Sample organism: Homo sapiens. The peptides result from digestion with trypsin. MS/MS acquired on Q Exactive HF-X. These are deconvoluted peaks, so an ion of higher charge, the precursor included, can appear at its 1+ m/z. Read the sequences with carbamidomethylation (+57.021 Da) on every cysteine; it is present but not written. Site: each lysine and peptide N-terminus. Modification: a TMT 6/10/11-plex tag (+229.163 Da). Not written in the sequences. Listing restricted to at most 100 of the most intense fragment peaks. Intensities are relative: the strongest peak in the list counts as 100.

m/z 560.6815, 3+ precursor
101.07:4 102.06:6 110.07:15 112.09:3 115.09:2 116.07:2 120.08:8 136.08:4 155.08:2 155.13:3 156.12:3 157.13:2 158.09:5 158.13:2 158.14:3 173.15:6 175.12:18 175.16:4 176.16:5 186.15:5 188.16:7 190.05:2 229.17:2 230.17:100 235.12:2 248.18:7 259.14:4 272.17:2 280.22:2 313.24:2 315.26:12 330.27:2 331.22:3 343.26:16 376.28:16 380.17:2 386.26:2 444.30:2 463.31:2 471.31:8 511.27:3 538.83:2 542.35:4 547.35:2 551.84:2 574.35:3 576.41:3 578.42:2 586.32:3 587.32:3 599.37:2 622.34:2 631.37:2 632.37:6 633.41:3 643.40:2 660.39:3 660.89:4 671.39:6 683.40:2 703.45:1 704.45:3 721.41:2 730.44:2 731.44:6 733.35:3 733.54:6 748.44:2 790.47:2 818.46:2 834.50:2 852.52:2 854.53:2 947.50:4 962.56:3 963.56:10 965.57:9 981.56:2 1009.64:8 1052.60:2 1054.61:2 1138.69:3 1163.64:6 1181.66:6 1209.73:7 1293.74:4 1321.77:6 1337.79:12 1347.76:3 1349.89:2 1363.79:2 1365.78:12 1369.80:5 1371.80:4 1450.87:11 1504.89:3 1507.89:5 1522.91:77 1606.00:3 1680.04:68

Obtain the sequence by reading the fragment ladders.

With m/z 560.6815 and charge 3+, the precursor has a neutral mass of 1679.023 Da.

Reading from the C-terminal end, the y series starts at water plus a proton (19.018):
y1 376.28: +357.26 = K(+229.16)
y2 733.54: +357.26 = K(+229.16)
y4 1009.64: +276.10 = a gap (could be E + F, in either order)
y5 1138.69: +129.05 = E
y6 1209.73: +71.04 = A
y7 1337.79: +128.06 = Q
From the last y ion to the intact peptide (MH+): 342.24 = L/I with the terminal +229.16

b-ion ladder, read starting at the N-terminus, from a single proton (1.007):
b1 343.26: +342.25 = L/I with the terminal +229.16
b2 471.31: +128.05 = Q
b3 542.35: +71.04 = A
b4 671.39: +129.04 = E
b5 818.46: +147.07 = F
b6 947.50: +129.04 = E
Last b ion to whole peptide (MH+, less water): 714.52 = maybe K(+229.16) + K(+229.16)

The spectrum is assigned to IQAEFEKK, calculated mass 1679.023 Da. Telling L from I takes more than these masses.

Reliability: confident
Peak assignments: y1+ at 376.28 | y2+ at 733.54 | y4+ at 1009.64 | y5+ at 1138.69 | y6+ at 1209.73 | y7+ at 1337.79 | b1+ at 343.26 | b2+ at 471.31 | b3+ at 542.35 | b4+ at 671.39 | b5+ at 818.46 | b6+ at 947.50 | y7-H2O++ at 660.39 | y7-NH3++ at 660.89 | a1+ at 315.26 | a4+ at 643.40 | prec+ at 1680.04 | immonium Q at 101.07 | immonium E at 102.06 | immonium F at 120.08 | tag ion at 230.17